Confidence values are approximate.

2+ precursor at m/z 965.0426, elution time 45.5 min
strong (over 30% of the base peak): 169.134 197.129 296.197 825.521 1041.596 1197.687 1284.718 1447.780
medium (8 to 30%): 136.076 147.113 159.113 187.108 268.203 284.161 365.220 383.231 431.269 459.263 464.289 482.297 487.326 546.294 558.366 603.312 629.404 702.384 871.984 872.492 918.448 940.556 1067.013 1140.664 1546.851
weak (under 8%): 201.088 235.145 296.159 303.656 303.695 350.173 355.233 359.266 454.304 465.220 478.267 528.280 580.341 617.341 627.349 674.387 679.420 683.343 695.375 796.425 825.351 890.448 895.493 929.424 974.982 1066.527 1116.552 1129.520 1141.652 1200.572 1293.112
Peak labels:
147.113 → y1
359.266 → y3
487.326 → y4
558.366 → y5
629.404 → y6
825.521 → y8
940.556 → y9
1041.596 → y10
1140.664 → y11
1197.687 → y12
1284.718 → y13
1447.780 → y14
1546.851 → y15
871.984 → y17++
187.108 → b2
284.161 → b3
383.231 → b4
482.297 → b5
365.220 → b4-H2O
464.289 → b5-H2O
627.349 → b6-H2O
159.113 → a2
355.233 → a4
454.304 → a5
169.134 → internal-VP-CO
197.129 → internal-VP
296.197 → internal-VPV
350.173 → internal-VYS
459.263 → internal-PVVY
546.294 → internal-PVVYS
603.312 → internal-PVVYSG
136.076 → imm Y
872.492 → y17++ isotope
Hits:
  SVPVVYSGVTDPVAAQLVK: firm
Modifications: none
Monoisotopic mass: 1928.0619 Da
Mass error: +4.5 ppm
Intensity explained: 85%
Observed mass: 1928.071 Da
Order taken from the database: S1-V2, P12-V13, L17-V18

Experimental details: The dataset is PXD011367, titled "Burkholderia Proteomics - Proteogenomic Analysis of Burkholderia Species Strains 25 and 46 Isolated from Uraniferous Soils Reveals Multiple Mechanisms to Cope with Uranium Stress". The sample derives from Burkholderia sp. H5.7(2011). The sample: strain: SRS-46; genome: SAMN08567954; material: cells; treatment: uranyl nitrate; dose: 1000 µM uranium; time: 1 day; medium: 4 M medium with 0.04% yeast extract. Proteolysis: trypsin. Mass spectrometer used: Q Exactive.